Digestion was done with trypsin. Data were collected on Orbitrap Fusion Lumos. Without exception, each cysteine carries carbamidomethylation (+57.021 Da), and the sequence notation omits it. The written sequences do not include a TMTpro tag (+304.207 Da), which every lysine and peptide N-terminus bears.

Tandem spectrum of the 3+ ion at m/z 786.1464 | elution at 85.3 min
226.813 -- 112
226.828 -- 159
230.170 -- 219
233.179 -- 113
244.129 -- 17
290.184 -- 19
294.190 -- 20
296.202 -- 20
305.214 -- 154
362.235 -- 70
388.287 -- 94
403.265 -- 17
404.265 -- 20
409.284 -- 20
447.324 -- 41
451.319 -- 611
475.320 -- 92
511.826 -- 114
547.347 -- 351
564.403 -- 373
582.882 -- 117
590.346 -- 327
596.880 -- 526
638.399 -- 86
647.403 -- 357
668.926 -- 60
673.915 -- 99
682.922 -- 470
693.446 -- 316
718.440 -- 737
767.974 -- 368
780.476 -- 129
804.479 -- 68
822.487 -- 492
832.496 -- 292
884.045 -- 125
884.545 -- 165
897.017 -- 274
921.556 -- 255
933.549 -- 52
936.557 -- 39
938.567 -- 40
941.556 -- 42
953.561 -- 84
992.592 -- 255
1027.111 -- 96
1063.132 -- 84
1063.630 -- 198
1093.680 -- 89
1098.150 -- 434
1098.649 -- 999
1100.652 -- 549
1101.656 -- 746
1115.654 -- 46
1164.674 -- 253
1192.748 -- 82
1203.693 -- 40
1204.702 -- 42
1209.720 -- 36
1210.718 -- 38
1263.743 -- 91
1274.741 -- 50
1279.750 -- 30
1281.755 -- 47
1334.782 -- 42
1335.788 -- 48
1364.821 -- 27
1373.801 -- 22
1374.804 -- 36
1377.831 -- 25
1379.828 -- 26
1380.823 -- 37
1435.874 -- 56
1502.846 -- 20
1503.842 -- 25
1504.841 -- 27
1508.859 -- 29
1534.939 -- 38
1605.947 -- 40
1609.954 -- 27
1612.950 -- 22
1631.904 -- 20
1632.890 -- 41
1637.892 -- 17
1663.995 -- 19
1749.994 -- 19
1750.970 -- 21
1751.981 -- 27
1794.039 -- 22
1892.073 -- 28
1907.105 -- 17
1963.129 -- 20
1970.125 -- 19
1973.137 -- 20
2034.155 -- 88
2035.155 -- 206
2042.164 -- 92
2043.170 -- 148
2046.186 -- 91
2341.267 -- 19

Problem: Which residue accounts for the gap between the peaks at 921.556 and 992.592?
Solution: A gap of 71.036 fits alanine (A), residue mass 71.037.

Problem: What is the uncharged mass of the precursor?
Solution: 2355.417 Da [(m/z − 1.00728) × 3].

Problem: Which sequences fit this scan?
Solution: GIDKAVTAAVEELK - 99%

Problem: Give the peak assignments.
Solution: 244.129 internal TAA, 305.214 cleaved tag, 362.235 b1+, 447.324 a2+, 451.319 y1+, 475.320 b2+, 511.826 b4++, 547.347 b5++, 564.403 y2+, 590.346 b3+, 596.880 b6++, 638.399 b7-H2O++, 647.403 b7++, 673.915 b8-H2O++, 682.922 b8++, 693.446 y3+, 718.440 b9++, 767.974 b10++, 780.476 parent-NH3+++, 804.479 y4-H2O+, 822.487 y4+, 832.496 b11++, 884.045 y11++, 884.545 y11++ isotope, 897.017 b12++, 921.556 y5+, 941.556 y12++, 953.561 b13++, 992.592 y6+, 1063.630 y7+, 1093.680 b5+, 1164.674 y8+, 1192.748 b6+, 1263.743 y9+, 1334.782 y10+, 1335.788 y10+ isotope, 1435.874 b9+, 1534.939 b10+, 1663.995 b11+